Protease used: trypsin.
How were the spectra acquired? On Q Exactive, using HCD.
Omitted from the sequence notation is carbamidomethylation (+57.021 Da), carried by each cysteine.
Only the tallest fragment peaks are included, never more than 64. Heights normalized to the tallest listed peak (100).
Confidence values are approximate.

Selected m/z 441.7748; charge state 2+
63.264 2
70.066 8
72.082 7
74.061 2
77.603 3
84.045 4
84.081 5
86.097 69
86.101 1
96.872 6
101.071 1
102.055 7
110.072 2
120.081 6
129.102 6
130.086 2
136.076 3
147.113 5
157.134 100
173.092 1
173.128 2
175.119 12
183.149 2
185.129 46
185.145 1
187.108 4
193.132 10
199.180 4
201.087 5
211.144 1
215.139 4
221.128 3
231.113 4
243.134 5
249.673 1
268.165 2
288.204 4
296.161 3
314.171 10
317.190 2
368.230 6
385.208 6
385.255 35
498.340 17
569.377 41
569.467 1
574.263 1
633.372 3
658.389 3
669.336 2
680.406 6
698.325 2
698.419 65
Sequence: ALEALPLR
P(correct): 0.99
Formula: C40H71N11O11
Theoretical neutral mass: 881.5335 Da
Mass error: +1.8 ppm
Explained intensity: 83%
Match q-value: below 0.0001
Precursor neutral mass: 881.535 Da
Identified fragments:
* 70.066 = Imm-P
* 84.045 = Imm-E-H2O
* 86.097 = Imm-L/I
* 102.055 = Imm-E
* 157.134 = a(2)
* 173.092 = int EA-CO
* 175.119 = y(1)
* 183.149 = int LP-CO
* 185.129 = b(2)
* 201.087 = int EA
* 211.144 = int LP
* 215.139 = int LE-CO
* 243.134 = int LE
* 249.673 = y(4)^2
* 288.204 = y(2)
* 296.161 = b(3)-H2O
* 314.171 = b(3)
* 368.230 = y(3)-NH3
* 385.208 = b(4)
* 385.255 = y(3)
* 498.340 = y(4)
* 569.377 = y(5)
* 680.406 = y(6)-H2O
* 698.419 = y(6)